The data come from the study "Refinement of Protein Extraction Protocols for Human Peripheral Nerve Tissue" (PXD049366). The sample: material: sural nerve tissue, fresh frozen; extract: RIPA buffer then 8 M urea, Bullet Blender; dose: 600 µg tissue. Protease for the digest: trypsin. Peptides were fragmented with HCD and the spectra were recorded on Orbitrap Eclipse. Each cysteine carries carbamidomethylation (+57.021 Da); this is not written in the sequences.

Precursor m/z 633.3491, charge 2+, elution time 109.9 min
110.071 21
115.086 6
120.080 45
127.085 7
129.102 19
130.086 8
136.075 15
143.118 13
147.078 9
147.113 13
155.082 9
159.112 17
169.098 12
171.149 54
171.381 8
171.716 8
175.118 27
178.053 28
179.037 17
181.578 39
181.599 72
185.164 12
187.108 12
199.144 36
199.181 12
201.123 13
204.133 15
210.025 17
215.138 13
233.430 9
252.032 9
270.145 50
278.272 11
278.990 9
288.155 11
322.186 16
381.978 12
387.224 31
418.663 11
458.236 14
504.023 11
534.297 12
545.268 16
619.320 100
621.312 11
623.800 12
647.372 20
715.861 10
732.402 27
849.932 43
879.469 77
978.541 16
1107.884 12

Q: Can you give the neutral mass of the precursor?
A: 1264.684 Da, i.e. (m/z − 1.00728) × 2.

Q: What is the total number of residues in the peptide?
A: It has 11 residues.

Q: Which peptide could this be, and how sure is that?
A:
#1 SSLVFIPAEFR [0.99]

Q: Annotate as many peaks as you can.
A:
ion	m/z
F immonium	120.080
a2	147.078
y1	175.118
b3-H2O	270.145
b3	288.155
y2	322.186
b4	387.224
b5	534.297
y5	619.320
b6	647.372
y6	732.402
y7	879.469
y8	978.541

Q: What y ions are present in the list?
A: y1, y2, y5, y6, y7 and y8.